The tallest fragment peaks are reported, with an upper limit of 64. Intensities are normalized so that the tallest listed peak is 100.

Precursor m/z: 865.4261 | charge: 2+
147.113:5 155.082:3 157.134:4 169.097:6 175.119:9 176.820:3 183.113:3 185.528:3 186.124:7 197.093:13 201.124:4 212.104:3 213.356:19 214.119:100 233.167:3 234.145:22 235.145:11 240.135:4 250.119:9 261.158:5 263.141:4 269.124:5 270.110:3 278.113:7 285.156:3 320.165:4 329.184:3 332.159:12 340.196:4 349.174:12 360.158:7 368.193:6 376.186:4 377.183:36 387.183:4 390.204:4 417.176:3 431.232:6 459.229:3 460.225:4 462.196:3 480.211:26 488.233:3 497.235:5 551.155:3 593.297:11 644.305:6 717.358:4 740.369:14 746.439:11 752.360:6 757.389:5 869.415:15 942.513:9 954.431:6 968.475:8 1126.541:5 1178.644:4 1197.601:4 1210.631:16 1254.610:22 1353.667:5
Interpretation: VNYVGAGTVEFIMDSK, probability 99%
Modifications: none; Elemental formula: C77H120N18O25S; Monoisotopic mass: 1728.8393 Da; Mass error: -0.9 ppm; Matched intensity: 69%; Bonds covered: 13 of 15; Source protein: Methylcrotonoyl-CoA carboxylase subunit alpha, mitochondrial (MCCC1, Q96RQ3); Protein positions: 313-328; Species: Homo sapiens; Measured neutral mass: 1728.838 Da; Termini: one end was not made by the enzyme
Peak annotations: 147.113: y1 | 183.113: internal TV-H2O | 186.124: a2 | 197.093: b2-NH3 | 201.124: internal TV | 214.119: b2 | 233.167: internal FI-CO | 234.145: y2 | 235.145: internal YV-CO | 250.119: internal NY-CO | 261.158: internal FI | 263.141: internal YV | 278.113: internal NY | 285.156: internal VGAG | 329.184: internal AGTV | 349.174: y3 | 360.158: b3-NH3 | 376.186: internal VEF | 377.183: b3 | 390.204: internal EFI | 459.229: b4-NH3 | 462.196: y4-H2O | 480.211: y4 | 593.297: y5 | 644.305: b7-NH3 | 740.369: y6 | 869.415: y7 | 968.475: y8 | 1126.541: y10 | 1197.601: y11 | 1254.610: y12 | 1353.667: y13

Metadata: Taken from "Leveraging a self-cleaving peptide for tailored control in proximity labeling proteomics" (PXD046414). Organism of origin: Homo sapiens. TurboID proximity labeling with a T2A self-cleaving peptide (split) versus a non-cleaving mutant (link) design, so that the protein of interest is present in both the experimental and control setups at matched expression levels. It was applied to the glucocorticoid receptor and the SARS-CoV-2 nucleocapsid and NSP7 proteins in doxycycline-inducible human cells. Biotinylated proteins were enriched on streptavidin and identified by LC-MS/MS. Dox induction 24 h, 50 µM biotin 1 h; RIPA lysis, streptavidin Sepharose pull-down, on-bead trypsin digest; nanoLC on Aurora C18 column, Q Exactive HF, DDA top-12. Sample details: material: cells; extract: streptavidin pull-down of biotinylated proteins. Enzyme used for proteolysis: trypsin. Instrument: Q Exactive HF. Peaks come from MaxQuant's processed lists, in which most multiply charged fragments are given as 1+.